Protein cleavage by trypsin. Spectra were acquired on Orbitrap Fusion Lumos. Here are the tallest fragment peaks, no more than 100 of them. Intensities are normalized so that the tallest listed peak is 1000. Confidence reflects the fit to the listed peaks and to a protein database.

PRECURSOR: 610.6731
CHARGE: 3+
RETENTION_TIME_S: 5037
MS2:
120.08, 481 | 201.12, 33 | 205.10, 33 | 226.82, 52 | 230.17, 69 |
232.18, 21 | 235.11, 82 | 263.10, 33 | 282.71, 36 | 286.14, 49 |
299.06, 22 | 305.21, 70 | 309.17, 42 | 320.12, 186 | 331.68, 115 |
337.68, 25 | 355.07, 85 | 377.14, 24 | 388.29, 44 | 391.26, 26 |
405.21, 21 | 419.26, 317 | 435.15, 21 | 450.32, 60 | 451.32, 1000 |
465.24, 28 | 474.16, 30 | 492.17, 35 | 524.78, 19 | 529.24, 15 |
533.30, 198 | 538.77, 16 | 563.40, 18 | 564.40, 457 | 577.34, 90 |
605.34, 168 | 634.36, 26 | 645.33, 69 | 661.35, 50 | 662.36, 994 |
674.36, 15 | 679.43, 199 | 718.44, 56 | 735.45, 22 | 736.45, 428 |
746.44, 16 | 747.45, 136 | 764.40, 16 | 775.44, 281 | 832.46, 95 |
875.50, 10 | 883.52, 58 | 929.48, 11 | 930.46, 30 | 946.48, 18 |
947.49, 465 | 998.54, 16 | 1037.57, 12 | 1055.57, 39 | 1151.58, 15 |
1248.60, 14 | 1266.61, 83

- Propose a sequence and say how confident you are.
  1. [TMTpro]-NWGIGDFGDLK[TMTpro], high

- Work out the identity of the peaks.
  451.32	y1
662.36	b3
120.08	Imm-F
947.49	b6
564.40	y2
736.45	y4
419.26	b1
775.44	b4
679.43	y3
320.12	GDF internal
605.34	b2
747.45	a4
832.46	b5
577.34	a2
1266.61	b9
235.11	DF-CO internal
305.21	cleaved tag
645.33	b3-NH3
883.52	y5
718.44	y4-H2O
286.14	IGD internal
1055.57	y7
282.71	y2^2
205.10	FG internal
263.10	DF internal
930.46	b6-NH3
391.26	a1
634.36	a3
377.14	GDFG internal
435.15	DFGD internal
998.54	y6
1151.58	b8
1248.60	b9-H2O
1037.57	y7-H2O
929.48	b6-H2O

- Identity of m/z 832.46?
  What appears at m/z 832.46 is b5, namely the first 5 residues (NWGIG), charge 1+.